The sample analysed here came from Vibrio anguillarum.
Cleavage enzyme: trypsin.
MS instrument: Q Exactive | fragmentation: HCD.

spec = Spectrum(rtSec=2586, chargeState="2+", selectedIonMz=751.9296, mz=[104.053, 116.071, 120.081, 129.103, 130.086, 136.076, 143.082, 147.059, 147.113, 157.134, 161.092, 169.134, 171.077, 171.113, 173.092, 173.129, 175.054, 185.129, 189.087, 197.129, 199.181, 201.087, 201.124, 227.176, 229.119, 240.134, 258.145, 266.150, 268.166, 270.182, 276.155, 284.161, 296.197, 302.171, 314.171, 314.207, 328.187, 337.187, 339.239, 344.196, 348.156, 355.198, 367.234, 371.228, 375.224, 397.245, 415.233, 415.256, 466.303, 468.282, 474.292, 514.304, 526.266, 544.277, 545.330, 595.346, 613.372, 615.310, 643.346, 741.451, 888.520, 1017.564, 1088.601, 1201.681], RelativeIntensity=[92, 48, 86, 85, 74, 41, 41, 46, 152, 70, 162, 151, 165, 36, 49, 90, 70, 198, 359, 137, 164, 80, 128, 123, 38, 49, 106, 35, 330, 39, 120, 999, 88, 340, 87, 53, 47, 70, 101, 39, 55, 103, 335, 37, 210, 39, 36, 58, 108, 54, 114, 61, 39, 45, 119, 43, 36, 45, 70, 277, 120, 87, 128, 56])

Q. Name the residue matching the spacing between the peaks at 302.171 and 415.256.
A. The gap comes to 113.085. The residue that fits is leucine or isoleucine (L/I), residue mass 113.084.

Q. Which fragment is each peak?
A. 147.113 (y1 +K); 276.155 (y2 +E); 375.224 (y3 +V); 474.292 (y4 +V); 545.330 (y5 +A); 741.451 (y7 +PV); 371.228 (y7^2); 888.520 (y8 +F); 1017.564 (y9 +E); 1088.601 (y10 +A); 1201.681 (y11 +L); 189.087 (b2 +TS); 302.171 (b3 +I); 415.256 (b4 +L); 129.103 (y1-H2O); 130.086 (y1-NH3); 258.145 (y2-H2O); 171.077 (b2-H2O); 284.161 (b3-H2O); 397.245 (b4-H2O); 468.282 (b5-H2O); 161.092 (a2); 157.134 (internal LA-CO); 169.134 (internal PV-CO); 171.113 (internal VA); 173.092 (internal AE-CO); 173.129 (internal SI-CO); 185.129 (internal LA); 197.129 (internal PV); 199.181 (internal IL-CO); 201.087 (internal AE); 201.124 (internal SI); 227.176 (internal IL); 229.119 (internal VE); 268.166 (internal PVA); 270.182 (internal VAV); 296.197 (internal SIL-H2O); 314.171 (internal LAE); 314.207 (internal SIL); 328.187 (internal VVE); 344.196 (internal FPV); 348.156 (internal AEF); 367.234 (internal PVAV); 415.233 (internal FPVA); 466.303 (internal PVAVV); 595.346 (internal PVAVVE); 120.081 (imm F)

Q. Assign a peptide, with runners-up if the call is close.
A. TSILAEFPVAVVEK [99%]

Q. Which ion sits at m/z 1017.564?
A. The signal at m/z 1017.564 corresponds to y9, namely the last 9 residues (EFPVAVVEK), charge 1+.

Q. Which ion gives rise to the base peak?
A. That's b3-H2O at m/z 284.161, in other words the first 3 residues (TSI), charge 1+ after loss of water.

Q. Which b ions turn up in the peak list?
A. b2, b3 and b4.

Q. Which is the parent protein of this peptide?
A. Sulfate ABC transporter substrate-binding protein (EAY46_10370, A0ABR9Z4V3), residues 238 to 251; the same sequence is also encoded elsewhere (other genes: 4).